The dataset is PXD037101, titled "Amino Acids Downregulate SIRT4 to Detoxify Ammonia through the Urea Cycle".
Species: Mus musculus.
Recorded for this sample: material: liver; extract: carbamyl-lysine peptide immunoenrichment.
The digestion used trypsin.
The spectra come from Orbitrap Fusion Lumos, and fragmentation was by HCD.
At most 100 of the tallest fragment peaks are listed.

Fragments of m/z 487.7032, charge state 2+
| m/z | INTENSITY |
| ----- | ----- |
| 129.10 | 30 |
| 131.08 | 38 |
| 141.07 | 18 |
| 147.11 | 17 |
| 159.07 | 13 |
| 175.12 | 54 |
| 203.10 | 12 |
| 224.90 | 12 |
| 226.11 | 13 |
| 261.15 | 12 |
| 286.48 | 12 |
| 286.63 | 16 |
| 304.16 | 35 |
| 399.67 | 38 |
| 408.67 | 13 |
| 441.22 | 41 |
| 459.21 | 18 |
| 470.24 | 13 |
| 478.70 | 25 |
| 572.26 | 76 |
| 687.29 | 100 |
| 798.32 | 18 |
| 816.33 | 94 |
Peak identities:
mz,ion
175.12,y1 +R
304.16,y2 +E
441.22,y3 +H
572.26,y4 +M
286.63,y4++
687.29,y5 +D
816.33,y6 +E
408.67,y6++
159.07,b2 +GT
798.32,y6-H2O
399.67,y6-H2O++
141.07,b2-H2O
131.08,a2
478.70,precursor-H2O++
Ranked matches:
  GTEDMHER, probability 0.99
Modified residues: none | Calculated monoisotopic mass: 973.3923 Da | Mass error: -0.5 ppm | Bond coverage: 6 of 7 | Protein match: Solute carrier organic anion transporter family member 2B1 (Slco2b1, Q8BXB6) | Neutral mass: 973.392 Da | Specificity: one end was not made by the enzyme | Order not fixed by the main ion series: G1-T2